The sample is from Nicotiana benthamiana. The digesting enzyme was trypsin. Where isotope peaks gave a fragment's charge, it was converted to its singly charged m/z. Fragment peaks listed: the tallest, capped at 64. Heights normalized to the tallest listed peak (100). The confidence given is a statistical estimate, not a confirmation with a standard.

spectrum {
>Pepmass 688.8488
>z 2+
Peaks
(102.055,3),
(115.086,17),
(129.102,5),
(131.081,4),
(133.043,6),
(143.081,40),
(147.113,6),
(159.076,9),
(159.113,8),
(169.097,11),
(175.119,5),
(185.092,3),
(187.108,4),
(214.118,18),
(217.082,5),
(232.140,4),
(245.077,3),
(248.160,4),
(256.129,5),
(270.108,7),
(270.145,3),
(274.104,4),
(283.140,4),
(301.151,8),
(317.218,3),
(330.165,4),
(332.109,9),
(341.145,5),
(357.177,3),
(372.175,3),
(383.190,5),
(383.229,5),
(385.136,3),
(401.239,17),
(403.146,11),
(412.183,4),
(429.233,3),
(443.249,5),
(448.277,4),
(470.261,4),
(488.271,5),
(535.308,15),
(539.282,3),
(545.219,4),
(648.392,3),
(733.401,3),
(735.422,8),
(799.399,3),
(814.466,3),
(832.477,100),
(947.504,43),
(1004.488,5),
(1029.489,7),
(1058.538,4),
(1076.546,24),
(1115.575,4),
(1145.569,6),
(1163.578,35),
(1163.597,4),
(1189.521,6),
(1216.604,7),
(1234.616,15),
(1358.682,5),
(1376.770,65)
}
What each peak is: y1 (147.113); y2 (248.160); y4 (448.277); y5 (535.308); y6 (648.392); y7 (735.422); y8 (832.477); y9 (947.504); y10 (1076.546); y11 (1163.578); y12 (1234.616); b2 (143.081); b3 (214.118); b4 (301.151); b6 (545.219); y1-H2O (129.102); y8-H2O (814.466); y10-H2O (1058.538); y11-H2O (1145.569); y12-H2O (1216.604); b4-H2O (283.140); b5-H2O (412.183); a2 (115.086); internal-AS-CO (131.081); internal-AS (159.076); internal-PS (185.092); internal-SE (217.082); internal-ED (245.077); internal-SED (332.109); internal-ISSL (401.239); internal-ASED (403.146); immonium E (102.055)
Likeliest peptide: AAASEDPSISSLTK
Estimated confidence: 99%
PTMs: none; Molecular formula: C57H97N15O24; Monoisotopic mass: 1375.6831 Da; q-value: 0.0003; Order not shown by the fragments: S11-L12